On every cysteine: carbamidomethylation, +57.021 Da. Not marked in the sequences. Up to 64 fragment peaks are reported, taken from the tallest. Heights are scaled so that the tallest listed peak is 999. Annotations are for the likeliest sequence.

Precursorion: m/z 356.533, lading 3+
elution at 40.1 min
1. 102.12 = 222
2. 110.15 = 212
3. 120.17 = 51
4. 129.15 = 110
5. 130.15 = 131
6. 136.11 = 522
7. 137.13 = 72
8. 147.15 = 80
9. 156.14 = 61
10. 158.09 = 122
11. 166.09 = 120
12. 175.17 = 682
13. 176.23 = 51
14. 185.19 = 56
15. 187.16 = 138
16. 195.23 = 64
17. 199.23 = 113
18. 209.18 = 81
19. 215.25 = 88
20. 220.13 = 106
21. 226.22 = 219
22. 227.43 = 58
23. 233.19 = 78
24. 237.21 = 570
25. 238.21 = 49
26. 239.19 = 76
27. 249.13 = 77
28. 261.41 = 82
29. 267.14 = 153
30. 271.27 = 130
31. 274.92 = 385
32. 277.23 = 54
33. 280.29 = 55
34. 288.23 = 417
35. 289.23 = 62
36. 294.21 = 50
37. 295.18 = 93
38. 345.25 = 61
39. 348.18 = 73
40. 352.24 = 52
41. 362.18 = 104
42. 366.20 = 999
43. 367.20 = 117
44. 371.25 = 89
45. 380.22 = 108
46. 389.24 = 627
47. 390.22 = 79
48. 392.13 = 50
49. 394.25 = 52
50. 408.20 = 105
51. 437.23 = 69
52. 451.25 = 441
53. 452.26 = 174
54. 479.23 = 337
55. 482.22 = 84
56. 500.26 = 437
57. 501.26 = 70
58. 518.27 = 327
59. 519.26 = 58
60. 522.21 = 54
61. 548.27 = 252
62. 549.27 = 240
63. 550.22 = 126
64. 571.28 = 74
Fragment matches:
175.17: y1 +R
288.23: y2 +L
389.24: y3 +T
518.27: y4 +E
295.18: y5++ +A
237.21: b2 +VH
366.20: b3 +E
479.23: b4 +L
158.09: y1-NH3
371.25: y3-H2O
348.18: b3-H2O
209.18: a2
110.15: imm. H
367.20: b3 13C
390.22: y3 13C
519.26: y4 13C
Candidate: VHELAETLR
ID confidence: confident, 99%
Modified residues: none | Formula: C46H78N14O15 | Monoisotopic mass: 1066.5771 Da | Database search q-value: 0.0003 | Observed mass: 1066.577 Da | Residues whose order the peaks leave open: V1-H2

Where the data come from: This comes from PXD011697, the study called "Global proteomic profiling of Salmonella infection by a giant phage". The sample is from Salmonella phage SPN3US. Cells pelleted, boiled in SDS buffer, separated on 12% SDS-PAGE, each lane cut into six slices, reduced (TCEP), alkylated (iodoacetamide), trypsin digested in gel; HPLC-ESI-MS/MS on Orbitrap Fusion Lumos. Sample conditions: material: cells; medium: M9CA medium with glucose. Digestion was done with trypsin. Measured on Orbitrap Fusion Lumos. Fragment masses are of low resolution, good to about 0.5 m/z.